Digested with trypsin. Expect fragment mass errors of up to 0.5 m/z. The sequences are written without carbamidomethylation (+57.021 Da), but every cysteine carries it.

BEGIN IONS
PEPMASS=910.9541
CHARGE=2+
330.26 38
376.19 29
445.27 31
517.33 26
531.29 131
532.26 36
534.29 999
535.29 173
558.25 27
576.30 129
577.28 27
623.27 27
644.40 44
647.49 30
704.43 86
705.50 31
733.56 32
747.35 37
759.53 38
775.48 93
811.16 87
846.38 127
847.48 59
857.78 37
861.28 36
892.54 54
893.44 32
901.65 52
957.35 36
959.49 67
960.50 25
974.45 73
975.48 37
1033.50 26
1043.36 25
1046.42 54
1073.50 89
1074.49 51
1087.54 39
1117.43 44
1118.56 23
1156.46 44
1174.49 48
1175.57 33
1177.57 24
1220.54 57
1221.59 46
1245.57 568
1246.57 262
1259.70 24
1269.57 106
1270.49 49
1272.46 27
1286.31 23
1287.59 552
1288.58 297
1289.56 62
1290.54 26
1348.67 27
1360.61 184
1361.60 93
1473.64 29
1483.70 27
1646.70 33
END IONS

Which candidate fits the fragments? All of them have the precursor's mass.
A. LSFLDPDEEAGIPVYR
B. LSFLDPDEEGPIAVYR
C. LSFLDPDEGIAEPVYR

A - LSFLDPDEEAGIPVYR.

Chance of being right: 99%
Peak identities: {"534.29": "y4", "647.49": "y5", "704.43": "y6", "775.48": "y7", "1033.50": "y9", "1245.57": "y11", "623.27": "y11++", "1360.61": "y12", "1473.64": "y13", "811.16": "y14++", "576.30": "b5", "1046.42": "b9", "1117.43": "b10", "1174.49": "b11", "1287.59": "b12", "1483.70": "b14", "1646.70": "b15", "330.26": "b3-H2O", "558.25": "b5-H2O", "1156.46": "b11-H2O", "1269.57": "b12-H2O", "535.29": "y4 isotope", "577.28": "b5 isotope", "705.50": "y6 isotope", "1118.56": "b10 isotope", "1175.57": "b11 isotope", "1246.57": "y11 isotope", "1270.49": "b12-H2O isotope", "1288.58": "b12 isotope", "1361.60": "y12 isotope"}